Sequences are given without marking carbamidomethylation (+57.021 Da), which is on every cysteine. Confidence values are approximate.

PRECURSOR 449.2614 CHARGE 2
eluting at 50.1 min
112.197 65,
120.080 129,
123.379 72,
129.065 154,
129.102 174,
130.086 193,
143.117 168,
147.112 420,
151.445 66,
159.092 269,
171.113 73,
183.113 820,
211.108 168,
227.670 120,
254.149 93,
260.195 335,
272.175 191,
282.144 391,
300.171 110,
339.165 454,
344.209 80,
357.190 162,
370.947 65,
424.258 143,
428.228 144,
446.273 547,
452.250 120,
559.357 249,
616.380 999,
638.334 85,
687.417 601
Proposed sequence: (-18.01)-EVAGLWIK, probability 0.75
Fragment ions: y1 (147.11), y2 (260.20), y3 (446.27), y4 (559.36), y5 (616.38), y6 (687.42), y6++ (344.21), b2 (211.11), b3 (282.14), b4 (339.17), b5 (452.25), b6 (638.33), y1-H2O (129.10), y1-NH3 (130.09), a2 (183.11), a3 (254.15), internal AG (129.07), internal VA-CO (143.12), internal VA (171.11), internal LW-CO (272.18), internal LW (300.17), internal GLW (357.19), internal AGLW (428.23), Imm-W (159.09)

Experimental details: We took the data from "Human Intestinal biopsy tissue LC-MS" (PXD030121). Species of origin: Homo sapiens. Experimental condition: material: colon biopsy tissue; clinical group: severe ulcerative colitis; treatment: none (no infliximab history). The enzyme used for digestion was trypsin. Acquisition details: instrument Orbitrap Exploris 480, fragmentation HCD.